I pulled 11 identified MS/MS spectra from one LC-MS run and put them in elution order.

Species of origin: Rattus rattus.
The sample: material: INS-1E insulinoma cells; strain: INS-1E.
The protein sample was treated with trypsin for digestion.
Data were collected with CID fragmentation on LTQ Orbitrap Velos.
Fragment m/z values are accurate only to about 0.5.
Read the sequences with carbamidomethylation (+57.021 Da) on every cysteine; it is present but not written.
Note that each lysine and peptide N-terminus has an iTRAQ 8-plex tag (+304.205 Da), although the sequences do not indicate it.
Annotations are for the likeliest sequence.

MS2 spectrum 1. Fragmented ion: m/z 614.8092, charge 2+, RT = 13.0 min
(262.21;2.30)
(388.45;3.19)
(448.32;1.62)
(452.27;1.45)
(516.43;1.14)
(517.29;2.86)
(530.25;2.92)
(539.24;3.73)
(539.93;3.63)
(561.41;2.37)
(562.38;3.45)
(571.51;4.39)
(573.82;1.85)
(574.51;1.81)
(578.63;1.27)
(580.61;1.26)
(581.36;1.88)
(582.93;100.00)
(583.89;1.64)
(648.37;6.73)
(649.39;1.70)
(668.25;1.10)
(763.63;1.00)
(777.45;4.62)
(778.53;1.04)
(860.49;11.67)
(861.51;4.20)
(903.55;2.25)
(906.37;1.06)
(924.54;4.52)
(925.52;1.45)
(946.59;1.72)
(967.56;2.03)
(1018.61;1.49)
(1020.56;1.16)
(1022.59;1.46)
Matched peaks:
ion	m/z
y2	262.21
y5	561.41
y6	648.37
y7	777.45
b6	967.56
b7^2	562.38
y6+i	649.39
y7+i	778.53
Rank 1: M[Oxidation]ESLGERS [90%]
Modified residues: oxidation on M1
Chemical formula: C42[13C]7H85N14[15N]O19S
Calculated mass: 1227.6072 Da
Intensity explained: 13%
Cleavages seen: 5 of 7
From protein: Isoform 2 of Glutaminase kidney isoform, mitochondrial (Gls, P13264-2)

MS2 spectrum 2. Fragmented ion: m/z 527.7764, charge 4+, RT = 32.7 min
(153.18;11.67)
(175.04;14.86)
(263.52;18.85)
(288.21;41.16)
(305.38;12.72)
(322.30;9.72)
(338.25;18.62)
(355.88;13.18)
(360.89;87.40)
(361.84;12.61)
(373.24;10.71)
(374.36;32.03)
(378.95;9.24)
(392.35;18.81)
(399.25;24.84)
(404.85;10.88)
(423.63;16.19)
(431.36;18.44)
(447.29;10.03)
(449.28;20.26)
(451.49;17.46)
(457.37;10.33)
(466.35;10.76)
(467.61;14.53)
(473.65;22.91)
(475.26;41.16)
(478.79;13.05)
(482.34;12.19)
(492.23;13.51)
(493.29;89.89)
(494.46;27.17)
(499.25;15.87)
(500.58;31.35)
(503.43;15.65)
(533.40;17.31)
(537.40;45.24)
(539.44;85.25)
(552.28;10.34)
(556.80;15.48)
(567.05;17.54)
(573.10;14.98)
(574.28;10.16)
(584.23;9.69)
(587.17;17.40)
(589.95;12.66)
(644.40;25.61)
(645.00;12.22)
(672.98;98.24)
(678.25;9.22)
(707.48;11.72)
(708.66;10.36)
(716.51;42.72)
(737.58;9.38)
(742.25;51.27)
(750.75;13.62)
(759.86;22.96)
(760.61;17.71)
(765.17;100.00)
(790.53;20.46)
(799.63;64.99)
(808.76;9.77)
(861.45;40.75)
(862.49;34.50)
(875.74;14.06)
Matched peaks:
ion	m/z
y1	175.04
y8^2	473.65
y9^2	537.40
y10^2	587.17
y11^2	644.40
y12^2	672.98
y13^2	716.51
y14^2	759.86
y15^2	808.76
y15^3	539.44
b1	392.35
b2	493.29
b2-18	475.26
b2+i	494.46
Rank 1: STPSSGDVQVTEDAVRR [99%]
Modified residues: only the fixed ones
Chemical formula: C79[13C]7H146N27[15N]O33
Calculated mass: 2107.0812 Da
Intensity explained: 35%
Cleavages seen: 10 of 16
From protein: General transcription factor IIF subunit 1 (Gtf2f1, Q6AY96)

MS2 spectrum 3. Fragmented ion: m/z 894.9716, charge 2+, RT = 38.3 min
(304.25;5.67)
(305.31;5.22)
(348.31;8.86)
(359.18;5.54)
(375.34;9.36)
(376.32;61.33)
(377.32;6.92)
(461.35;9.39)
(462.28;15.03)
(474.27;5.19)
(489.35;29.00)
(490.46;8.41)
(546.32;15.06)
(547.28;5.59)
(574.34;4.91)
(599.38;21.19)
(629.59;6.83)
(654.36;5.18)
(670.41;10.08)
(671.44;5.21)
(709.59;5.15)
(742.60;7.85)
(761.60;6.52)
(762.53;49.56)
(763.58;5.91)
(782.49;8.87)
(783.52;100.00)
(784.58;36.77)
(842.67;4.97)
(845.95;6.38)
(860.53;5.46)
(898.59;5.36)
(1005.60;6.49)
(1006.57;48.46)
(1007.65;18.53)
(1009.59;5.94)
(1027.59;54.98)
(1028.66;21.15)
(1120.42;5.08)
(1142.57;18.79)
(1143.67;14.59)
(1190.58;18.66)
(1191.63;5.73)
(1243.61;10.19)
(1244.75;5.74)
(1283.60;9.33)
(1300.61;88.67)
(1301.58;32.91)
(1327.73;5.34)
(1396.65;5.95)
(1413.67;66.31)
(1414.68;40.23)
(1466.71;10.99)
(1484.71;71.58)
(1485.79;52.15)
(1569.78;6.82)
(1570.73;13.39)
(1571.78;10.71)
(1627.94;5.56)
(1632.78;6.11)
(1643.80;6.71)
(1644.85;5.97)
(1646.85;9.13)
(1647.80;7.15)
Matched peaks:
ion	m/z
y3	375.34
y4	462.28
y5	599.38
y6	670.41
y7	783.52
y8	898.59
y9	1027.59
y10	1142.57
y11	1243.61
y12	1300.61
y13	1413.67
b1	376.32
b2	489.35
b3	546.32
b5	762.53
b7	1006.57
b9	1190.58
b10	1327.73
y9-18	1009.59
y12-17	1283.60
b4-18	629.59
a1	348.31
a2	461.35
b1+i	377.32
b2+i	490.46
b3+i	547.28
y6+i	671.44
b5+i	763.58
y7+i	784.58
b7+i	1007.65
y9+i	1028.66
y10+i	1143.67
b9+i	1191.63
y11+i	1244.75
y12+i	1301.58
Rank 1: AIGTDEDLAHSSIR [99%]
Modified residues: only the fixed ones
Chemical formula: C68[13C]7H125N22[15N]O27
Calculated mass: 1787.9320 Da
Intensity explained: 71%
Cleavages seen: 11 of 13
From protein: Cysteine desulfurase (Nfs1, Q99P39)

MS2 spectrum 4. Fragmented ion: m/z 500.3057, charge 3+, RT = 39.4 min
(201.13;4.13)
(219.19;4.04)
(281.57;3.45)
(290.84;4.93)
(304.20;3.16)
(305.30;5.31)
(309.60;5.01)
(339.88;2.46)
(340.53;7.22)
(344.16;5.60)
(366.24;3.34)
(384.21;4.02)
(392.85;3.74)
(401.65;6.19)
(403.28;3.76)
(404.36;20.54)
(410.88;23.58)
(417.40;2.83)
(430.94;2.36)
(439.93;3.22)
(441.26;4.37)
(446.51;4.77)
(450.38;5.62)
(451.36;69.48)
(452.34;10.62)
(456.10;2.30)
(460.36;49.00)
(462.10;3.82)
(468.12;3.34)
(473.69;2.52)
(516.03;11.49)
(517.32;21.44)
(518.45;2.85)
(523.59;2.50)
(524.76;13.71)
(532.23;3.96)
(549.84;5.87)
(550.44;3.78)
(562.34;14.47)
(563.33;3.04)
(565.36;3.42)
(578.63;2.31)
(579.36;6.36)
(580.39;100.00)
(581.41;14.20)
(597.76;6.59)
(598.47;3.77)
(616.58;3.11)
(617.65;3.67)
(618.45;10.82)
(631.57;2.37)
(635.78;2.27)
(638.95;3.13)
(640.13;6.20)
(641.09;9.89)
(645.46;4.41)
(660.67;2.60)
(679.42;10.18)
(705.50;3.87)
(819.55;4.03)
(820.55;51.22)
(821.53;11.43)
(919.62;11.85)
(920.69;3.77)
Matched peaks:
ion	m/z
y1	451.36
y2	580.39
y3	679.42
y5^2	441.26
b1	404.36
b2	517.32
b3	618.45
b4	705.50
b5	820.55
b5^2	410.88
b6	919.62
b6^2	460.36
b7^2	524.76
y2-18	562.34
b7-18^2	516.03
y1+i	452.34
b2+i	518.45
y2+i	581.41
b5+i	821.53
b6+i	920.69
Rank 1: VLTSDVEK [90%]
Modified residues: only the fixed ones
Chemical formula: C52[13C]14H115N15[15N]2O21
Calculated mass: 1497.8864 Da
Intensity explained: 72%
Cleavages seen: 7 of 7

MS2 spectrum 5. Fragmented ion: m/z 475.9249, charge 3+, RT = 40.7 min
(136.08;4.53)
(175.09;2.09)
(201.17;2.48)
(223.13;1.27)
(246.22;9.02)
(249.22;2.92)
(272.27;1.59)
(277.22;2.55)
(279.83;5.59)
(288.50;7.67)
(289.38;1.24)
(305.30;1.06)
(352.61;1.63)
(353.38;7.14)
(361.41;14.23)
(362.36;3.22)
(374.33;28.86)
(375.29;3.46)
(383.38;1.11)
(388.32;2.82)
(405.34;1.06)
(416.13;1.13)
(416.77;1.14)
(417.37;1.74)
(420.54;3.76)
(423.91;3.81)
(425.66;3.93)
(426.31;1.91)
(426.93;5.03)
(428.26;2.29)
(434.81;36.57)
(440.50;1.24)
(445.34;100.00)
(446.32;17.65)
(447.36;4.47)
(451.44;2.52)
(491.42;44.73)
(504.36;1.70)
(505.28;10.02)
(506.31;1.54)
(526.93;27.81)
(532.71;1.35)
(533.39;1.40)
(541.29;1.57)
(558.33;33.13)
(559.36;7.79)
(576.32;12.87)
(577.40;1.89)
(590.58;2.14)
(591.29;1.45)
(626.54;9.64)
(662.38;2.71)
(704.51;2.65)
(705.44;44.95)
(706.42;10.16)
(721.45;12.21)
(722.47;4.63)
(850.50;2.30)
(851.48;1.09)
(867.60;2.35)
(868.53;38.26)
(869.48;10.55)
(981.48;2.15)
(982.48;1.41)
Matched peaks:
ion	m/z
y1	175.09
y2	246.22
y3	374.33
y4	445.34
y5^2	279.83
y6	721.45
y6^2	361.41
b2	505.28
b3	576.32
b4	705.44
b5	868.53
b5^2	434.81
b6	981.48
b6^2	491.42
b7^2	526.93
b9^2	626.54
y4-17	428.26
y5 or b3-18	558.33
imm(Y)	136.08
y3+i	375.29
y4+i	446.32
b2+i	506.31
b3+i	577.40
b4+i	706.42
y6+i	722.47
b5+i	869.48
b6+i	982.48
Rank 1: EAAEYIAQAR [99%]
Modified residues: only the fixed ones
Chemical formula: C55[13C]7H100N17[15N]O20
Calculated mass: 1424.7566 Da
Intensity explained: 83%
Cleavages seen: 8 of 9
From protein: Peroxisomal biogenesis factor 3 (Pex3, Q9JJK4)

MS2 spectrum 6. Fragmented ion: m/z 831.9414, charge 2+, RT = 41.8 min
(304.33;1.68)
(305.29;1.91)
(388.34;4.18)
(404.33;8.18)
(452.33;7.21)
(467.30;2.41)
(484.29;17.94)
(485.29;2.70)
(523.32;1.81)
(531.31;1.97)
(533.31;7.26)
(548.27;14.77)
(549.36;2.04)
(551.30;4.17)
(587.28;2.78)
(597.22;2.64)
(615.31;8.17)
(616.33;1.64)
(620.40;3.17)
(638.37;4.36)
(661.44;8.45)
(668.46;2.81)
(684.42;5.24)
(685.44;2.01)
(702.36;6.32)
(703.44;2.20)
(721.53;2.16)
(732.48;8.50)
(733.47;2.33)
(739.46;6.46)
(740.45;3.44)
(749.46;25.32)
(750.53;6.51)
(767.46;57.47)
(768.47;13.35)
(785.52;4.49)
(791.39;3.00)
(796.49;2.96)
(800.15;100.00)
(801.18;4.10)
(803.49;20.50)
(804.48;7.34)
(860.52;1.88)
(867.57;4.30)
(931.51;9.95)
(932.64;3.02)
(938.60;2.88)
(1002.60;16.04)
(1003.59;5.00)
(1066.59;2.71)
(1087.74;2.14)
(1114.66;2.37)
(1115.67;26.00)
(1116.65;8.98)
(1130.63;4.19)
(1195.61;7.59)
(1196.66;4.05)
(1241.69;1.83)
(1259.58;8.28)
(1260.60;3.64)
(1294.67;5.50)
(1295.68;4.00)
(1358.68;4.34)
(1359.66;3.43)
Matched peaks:
ion	m/z
y2	304.33
y4	548.27
y7	860.52
y8	931.51
y10	1130.63
y11	1259.58
b1	404.33
b2	533.31
b5	803.49
b8	1115.67
y4-17	531.31
y11-18	1241.69
b5-18	785.52
b9-17	1195.61
a8	1087.74
b3 or y5	661.44
b4 or y6	732.48
b7 or y9	1002.60
y4+i	549.36
b5+i	804.48
y8+i	932.64
b8+i	1116.65
b9-17+i	1196.66
y11+i	1260.60
Rank 1: VEQAAQAIPM[Oxidation]ER [99%]
Modified residues: oxidation on M10
Chemical formula: C63[13C]7H119N20[15N]O23S
Calculated mass: 1661.8714 Da
Intensity explained: 35%
Cleavages seen: 6 of 11
From protein: Amyloid beta precursor like protein 1 (Aplp1, A6J9X4)

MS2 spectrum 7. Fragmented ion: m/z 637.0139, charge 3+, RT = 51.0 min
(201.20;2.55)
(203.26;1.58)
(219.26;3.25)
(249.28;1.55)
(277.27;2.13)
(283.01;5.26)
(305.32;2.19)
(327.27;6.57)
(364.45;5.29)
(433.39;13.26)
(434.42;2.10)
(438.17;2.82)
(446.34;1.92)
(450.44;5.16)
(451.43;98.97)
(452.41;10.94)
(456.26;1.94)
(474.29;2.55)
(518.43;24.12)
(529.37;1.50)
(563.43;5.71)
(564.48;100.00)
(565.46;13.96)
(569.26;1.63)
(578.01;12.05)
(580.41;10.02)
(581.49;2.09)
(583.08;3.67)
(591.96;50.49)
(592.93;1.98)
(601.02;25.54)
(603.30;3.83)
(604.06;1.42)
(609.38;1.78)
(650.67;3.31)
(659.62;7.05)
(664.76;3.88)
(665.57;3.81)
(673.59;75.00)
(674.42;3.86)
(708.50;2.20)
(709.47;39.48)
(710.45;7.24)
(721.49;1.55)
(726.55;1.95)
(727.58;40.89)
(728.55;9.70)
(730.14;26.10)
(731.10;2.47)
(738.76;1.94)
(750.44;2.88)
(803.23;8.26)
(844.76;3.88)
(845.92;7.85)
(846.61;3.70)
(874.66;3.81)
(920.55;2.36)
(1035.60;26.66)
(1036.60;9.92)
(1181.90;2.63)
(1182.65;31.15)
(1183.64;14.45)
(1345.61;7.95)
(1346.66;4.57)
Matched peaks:
ion	m/z
y1	451.43
y2	564.48
y2^2	283.01
y3	727.58
y3^2	364.45
y4	874.66
y7^2	601.02
b1	433.39
b2	580.41
b3	709.47
b5	920.55
b6	1035.60
b6^2	518.43
b7	1182.65
b7^2	591.96
b8	1345.61
b8^2	673.59
b2-17	563.43
b9^2 or y9-18^2	730.14
y1+i	452.41
y2+i	565.46
b2+i	581.49
b3+i	710.45
y3+i	728.55
b6+i	1036.60
b7+i	1183.64
b8+i	1346.66
Rank 1: QFEPNDFYLK [99%]
Modified residues: only the fixed ones
Chemical formula: C76[13C]14H133N19[15N]2O24
Calculated mass: 1908.0243 Da
Intensity explained: 84%
Cleavages seen: 8 of 9
From protein: Activity-dependent neuroprotector homeobox protein (Adnp, Q9JKL8)

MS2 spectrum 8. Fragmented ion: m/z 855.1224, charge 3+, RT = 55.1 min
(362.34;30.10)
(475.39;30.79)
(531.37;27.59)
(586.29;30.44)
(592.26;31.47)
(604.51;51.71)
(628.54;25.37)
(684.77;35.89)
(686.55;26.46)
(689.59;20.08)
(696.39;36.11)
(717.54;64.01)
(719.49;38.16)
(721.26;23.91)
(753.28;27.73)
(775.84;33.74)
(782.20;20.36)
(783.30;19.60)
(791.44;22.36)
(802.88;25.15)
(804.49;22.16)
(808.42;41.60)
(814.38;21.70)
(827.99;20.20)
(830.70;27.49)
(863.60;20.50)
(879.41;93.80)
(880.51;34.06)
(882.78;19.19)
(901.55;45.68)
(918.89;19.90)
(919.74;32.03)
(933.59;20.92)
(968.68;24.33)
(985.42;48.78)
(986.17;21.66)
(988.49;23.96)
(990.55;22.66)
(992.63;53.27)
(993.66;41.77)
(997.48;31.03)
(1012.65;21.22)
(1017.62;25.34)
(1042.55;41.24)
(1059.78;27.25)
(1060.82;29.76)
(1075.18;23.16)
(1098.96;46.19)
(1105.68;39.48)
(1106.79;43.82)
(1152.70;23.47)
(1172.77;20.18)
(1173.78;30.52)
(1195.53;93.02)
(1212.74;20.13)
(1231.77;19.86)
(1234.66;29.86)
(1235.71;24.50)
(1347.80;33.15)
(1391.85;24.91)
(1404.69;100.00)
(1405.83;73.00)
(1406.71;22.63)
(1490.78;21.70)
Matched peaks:
ion	m/z
y6	686.55
y9	1059.78
y10	1172.77
b3	604.51
b11	1391.85
b11^2	696.39
b12^2	753.28
b13^2	802.88
b14^2	882.78
b17^2	1060.82
b20^2	1195.53
Rank 1: EGIQAEFVGGVLVCNNQVAVR [90%]
Modified residues: only the fixed ones
Chemical formula: C104[13C]7H183N32[15N]O34S
Calculated mass: 2562.3531 Da
Intensity explained: 18%
Cleavages seen: 8 of 20
From protein: Cleavage and polyadenylation specificity factor subunit 2 (Cpsf2, A0A0G2KA08)

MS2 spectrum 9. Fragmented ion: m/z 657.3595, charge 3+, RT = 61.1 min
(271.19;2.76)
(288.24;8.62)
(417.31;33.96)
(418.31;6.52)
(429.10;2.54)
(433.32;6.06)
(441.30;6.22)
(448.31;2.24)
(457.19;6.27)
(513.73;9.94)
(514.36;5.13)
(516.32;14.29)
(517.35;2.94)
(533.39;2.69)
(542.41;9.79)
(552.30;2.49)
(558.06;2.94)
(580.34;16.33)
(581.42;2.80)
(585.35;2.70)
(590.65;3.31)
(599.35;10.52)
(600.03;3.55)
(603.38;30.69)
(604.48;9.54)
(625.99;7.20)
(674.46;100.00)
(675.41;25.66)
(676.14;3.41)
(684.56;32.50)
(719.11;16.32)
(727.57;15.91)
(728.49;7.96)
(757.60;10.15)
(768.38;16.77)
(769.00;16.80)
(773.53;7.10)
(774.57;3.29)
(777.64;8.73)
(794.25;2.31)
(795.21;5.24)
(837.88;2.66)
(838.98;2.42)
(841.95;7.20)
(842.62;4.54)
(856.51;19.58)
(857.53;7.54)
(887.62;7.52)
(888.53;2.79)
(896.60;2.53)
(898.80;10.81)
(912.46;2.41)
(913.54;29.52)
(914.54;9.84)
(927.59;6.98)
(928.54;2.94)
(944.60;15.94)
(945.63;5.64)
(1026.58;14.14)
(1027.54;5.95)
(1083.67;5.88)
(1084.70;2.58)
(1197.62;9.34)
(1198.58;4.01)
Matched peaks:
ion	m/z
y2	288.24
y3	417.31
y4	516.32
y5	603.38
y6	674.46
y7	773.53
y8	887.62
y9	944.60
y11^2	558.06
b2	433.32
b3	580.34
b4	727.57
b5	856.51
b6	913.54
b7	1026.58
b8	1083.67
b8^2	542.41
b9	1197.62
b9^2	599.35
b11^2	684.56
b13^2	777.64
b14^2	841.95
b15^2	898.80
y2-17	271.19
y5-18	585.35
b8-18^2	533.39
b12-18^2	719.11
b13-18^2	768.38
a3	552.30
y3+i	418.31
y4+i	517.35
b3+i	581.42
y5+i	604.48
y6+i	675.41
b4+i	728.49
y7+i	774.57
b5+i	857.53
y8+i	888.53
b6+i	914.54
y9+i	945.63
b7+i	1027.54
b8+i	1084.70
b9+i	1198.58
Rank 1: GAFFEGLGNVASVELR [99%]
Modified residues: only the fixed ones
Chemical formula: C82[13C]7H140N23[15N]O26
Calculated mass: 1969.0576 Da
Intensity explained: 84%
Cleavages seen: 14 of 15
From protein: Similar to human chromosome 17 open reading frame 75 (C10h17orf75, D3ZEJ9)

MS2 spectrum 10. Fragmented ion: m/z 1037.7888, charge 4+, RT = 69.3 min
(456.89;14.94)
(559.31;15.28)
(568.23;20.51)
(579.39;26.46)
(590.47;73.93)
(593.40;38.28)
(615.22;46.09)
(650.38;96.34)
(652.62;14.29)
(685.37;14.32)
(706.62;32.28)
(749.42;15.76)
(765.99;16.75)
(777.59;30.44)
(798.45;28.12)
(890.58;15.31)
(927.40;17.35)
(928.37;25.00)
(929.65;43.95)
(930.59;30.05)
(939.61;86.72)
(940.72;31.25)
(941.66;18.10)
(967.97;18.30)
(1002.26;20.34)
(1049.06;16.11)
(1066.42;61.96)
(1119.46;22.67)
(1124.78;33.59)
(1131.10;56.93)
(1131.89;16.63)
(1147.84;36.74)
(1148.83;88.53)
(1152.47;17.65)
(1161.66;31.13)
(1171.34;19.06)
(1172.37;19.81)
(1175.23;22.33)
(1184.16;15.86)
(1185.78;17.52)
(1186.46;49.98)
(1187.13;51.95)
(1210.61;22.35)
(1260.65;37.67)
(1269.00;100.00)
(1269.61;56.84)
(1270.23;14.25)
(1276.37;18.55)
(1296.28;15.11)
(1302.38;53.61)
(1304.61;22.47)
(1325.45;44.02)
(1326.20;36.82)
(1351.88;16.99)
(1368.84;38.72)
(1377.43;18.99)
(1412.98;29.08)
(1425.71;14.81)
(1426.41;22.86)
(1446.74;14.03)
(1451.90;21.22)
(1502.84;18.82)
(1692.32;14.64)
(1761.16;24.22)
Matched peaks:
ion	m/z
y5	593.40
y6	706.62
y7	777.59
y8	890.58
y10	1147.84
y11^2	652.62
y19^2	1066.42
y23^2	1325.45
y24^2	1368.84
y25^2	1425.71
b3	590.47
b8	929.65
b13	1412.98
y26-18^2	1451.90
y21^2 or y34^3	1187.13
y22^2 or b23-18^2	1269.00
b8+i	930.59
Rank 1: SVVPGGGAVEAALSIYLENYATSM[Oxidation]GSREQLAIAEFAR [90%]
Modified residues: oxidation on M24
Chemical formula: C175[13C]7H291N48[15N]O59S
Calculated mass: 4147.1203 Da
Intensity explained: 33%
Cleavages seen: 12 of 36
From protein: T-complex protein 1 subunit alpha (Tcp1, P28480)

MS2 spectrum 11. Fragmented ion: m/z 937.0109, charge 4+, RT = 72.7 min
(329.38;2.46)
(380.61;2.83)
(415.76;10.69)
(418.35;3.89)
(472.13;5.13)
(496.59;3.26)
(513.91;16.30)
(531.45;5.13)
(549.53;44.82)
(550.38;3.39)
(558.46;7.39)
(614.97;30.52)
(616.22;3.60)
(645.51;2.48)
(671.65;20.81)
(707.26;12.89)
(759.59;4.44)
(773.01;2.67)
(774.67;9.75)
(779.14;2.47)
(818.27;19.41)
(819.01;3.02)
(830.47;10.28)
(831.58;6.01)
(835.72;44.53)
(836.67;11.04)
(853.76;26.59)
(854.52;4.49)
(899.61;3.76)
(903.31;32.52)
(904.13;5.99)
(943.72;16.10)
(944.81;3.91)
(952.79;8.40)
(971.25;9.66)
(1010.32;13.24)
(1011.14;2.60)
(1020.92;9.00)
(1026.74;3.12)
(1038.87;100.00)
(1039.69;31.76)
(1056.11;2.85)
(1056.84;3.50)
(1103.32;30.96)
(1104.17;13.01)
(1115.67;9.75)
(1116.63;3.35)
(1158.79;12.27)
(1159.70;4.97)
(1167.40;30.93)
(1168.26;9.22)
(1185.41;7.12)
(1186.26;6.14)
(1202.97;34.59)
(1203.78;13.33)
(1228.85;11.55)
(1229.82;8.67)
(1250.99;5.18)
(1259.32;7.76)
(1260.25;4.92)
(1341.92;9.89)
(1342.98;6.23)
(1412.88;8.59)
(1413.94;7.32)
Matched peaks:
ion	m/z
y8^2	496.59
y13^2	774.67
y14^2	818.27
y15^2	853.76
y16^2	903.31
y17^2	952.79
y18^2	1010.32
y19^2	1038.87
y20^2	1103.32
y21^2	1167.40
y22^2	1202.97
y23^2	1259.32
b1	418.35
b2	531.45
b3	645.51
b5	830.47
b6	943.72
b8	1115.67
b9	1228.85
b9^2	614.97
b10	1341.92
b10^2	671.65
b11	1412.88
b11^2	707.26
b13^2	835.72
b16^2	971.25
b17^2	1020.92
b18^2	1056.11
b7-18	1026.74
b5+i	831.58
b6+i	944.81
b8+i	1116.63
b9+i	1229.82
b10+i	1342.98
b11+i	1413.94
Rank 1: LINNAITALLAQEGDVVASNAELESQFQAVRR [99%]
Modified residues: only the fixed ones
Chemical formula: C155[13C]7H270N47[15N]O53
Calculated mass: 3744.0113 Da
Intensity explained: 69%
Cleavages seen: 18 of 31
From protein: DnaJ heat shock protein family (Hsp40) member C13 (Dnajc13, A0A8I6AFJ7)